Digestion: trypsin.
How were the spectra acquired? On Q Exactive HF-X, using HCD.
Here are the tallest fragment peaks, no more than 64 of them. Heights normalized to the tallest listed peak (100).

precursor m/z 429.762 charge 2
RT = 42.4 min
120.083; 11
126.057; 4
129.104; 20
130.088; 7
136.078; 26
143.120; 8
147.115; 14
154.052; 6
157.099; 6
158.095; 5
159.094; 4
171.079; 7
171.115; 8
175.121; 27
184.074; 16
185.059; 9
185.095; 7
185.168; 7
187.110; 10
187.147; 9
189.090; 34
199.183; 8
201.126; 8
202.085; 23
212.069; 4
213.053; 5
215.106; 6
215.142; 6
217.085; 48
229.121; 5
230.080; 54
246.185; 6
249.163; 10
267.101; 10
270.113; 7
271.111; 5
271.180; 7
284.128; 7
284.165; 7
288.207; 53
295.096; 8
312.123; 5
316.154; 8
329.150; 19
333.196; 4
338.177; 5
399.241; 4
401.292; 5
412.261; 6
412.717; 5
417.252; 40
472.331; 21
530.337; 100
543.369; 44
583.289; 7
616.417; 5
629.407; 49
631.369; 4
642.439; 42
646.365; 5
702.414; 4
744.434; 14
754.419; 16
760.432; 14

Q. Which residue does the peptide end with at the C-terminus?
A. It is arginine (R).

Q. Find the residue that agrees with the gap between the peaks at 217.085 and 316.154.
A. The residue matching the gap of 99.069 is valine (V), residue mass 99.068.

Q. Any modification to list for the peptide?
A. None to report.

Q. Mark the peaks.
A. y1 +R (175.12); y2 +L (288.21); y3 +I (401.29); y4 +A (472.33); y5 +A (543.37); y6 +V (642.44); b2 +SE (217.09); b3 +V (316.15); y1-NH3 (158.10); y2-NH3 (271.18); a2 (189.09)

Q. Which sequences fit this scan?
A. SEVAAILR, 0.99